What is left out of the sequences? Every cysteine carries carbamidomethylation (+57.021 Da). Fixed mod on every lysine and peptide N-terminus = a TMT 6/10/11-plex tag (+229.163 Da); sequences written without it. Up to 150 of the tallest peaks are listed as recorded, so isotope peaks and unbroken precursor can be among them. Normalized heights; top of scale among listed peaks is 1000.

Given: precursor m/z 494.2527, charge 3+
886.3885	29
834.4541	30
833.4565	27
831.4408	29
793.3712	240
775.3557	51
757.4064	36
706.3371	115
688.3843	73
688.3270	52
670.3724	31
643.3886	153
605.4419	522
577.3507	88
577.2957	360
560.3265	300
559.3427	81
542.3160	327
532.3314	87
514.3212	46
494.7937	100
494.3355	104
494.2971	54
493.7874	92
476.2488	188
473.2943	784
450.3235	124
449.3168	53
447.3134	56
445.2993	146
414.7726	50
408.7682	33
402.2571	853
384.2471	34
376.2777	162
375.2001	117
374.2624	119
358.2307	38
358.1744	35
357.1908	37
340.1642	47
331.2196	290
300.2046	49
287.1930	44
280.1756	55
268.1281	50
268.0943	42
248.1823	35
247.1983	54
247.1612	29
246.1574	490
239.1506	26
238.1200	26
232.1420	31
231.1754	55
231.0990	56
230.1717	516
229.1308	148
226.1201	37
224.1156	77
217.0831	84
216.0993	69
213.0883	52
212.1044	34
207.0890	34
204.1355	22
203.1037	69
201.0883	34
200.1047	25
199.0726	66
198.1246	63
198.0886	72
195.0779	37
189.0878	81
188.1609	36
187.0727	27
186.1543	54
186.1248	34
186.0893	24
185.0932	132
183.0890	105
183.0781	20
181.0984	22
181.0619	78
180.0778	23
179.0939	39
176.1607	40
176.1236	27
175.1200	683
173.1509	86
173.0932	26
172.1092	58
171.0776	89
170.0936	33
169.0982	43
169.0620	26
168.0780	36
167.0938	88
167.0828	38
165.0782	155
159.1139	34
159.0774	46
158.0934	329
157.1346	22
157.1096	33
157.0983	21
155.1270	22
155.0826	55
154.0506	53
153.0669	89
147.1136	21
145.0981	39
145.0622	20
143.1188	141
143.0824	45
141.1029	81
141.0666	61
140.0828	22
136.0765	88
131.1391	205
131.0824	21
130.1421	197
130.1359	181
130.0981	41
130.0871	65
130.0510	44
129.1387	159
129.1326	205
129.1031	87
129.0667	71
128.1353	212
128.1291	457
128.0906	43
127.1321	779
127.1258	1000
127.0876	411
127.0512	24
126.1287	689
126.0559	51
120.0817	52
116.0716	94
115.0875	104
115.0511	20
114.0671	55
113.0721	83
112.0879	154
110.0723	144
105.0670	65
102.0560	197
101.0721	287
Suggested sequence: TAASQSETTEAR - secure, 99%
PTMs: only the fixed ones
Chemical formula: C56[13C]4H102N17[15N]O25
Precursor mass error: -0.4 ppm
Explained intensity: 68%
Bonds covered: 11 of 11
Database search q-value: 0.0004
Observed mass: 1479.736 Da
Order not fixed by the main ion series: none
Interpreted peaks: 175.1200 = y1 | 246.1574 = y2 | 375.2001 = y3 | 476.2488 = y4 | 577.2957 = y5 | 706.3371 = y6 | 793.3712 = y7 | 331.2196 = b1 | 402.2571 = b2 | 473.2943 = b3 | 560.3265 = b4 | 688.3843 = b5 | 157.1096 = y1-H2O | 158.0934 = y1-NH3 | 229.1308 = y2-NH3 | 357.1908 = y3-H2O | 358.1744 = y3-NH3 | 688.3270 = y6-H2O | 775.3557 = y7-H2O | 384.2471 = b2-H2O | 542.3160 = b4-H2O | 670.3724 = b5-H2O | 757.4064 = b6-H2O | 374.2624 = a2 | 445.2993 = a3 | 532.3314 = a4 | 115.0875 = int. AA-CO | 131.0824 = int. AS-CO | 141.0666 = int. AS-H2O | 143.0824 = int. AA | 159.0774 = int. AS | 173.0932 = int. EA-CO | 183.0781 = int. EA-H2O | 185.0932 = int. TT-H2O | 189.0878 = int. SE-CO | 198.0886 = int. SQ-H2O | 199.0726 = int. SE-H2O | 201.0883 = int. EA | 203.1037 = int. TT | 213.0883 = int. ET-H2O | 216.0993 = int. SQ | 217.0831 = int. SE | 231.0990 = int. ET | 101.0721 = imm Q | 102.0560 = imm E | 112.0879 = imm R-NH3 | 230.1717 = intact tag | 126.1287 = reporter | 127.1258 = reporter | 127.1321 = reporter | 128.1291 = reporter | 128.1353 = reporter | 129.1326 = reporter | 129.1387 = reporter | 130.1359 = reporter | 130.1421 = reporter | 131.1391 = reporter | 176.1236 = y1 iso1 | 231.1754 = intact tag iso1 | 247.1612 = y2 iso1

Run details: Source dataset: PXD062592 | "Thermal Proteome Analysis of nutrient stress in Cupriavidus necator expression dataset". The sample analysed here came from Cupriavidus necator H16. Sample details: strain: H16; material: cells. The peptides come from proteins digested with trypsin. Tandem mass spectra were obtained on Q Exactive. Peaks come from MaxQuant's processed lists, in which most multiply charged fragments are given as 1+.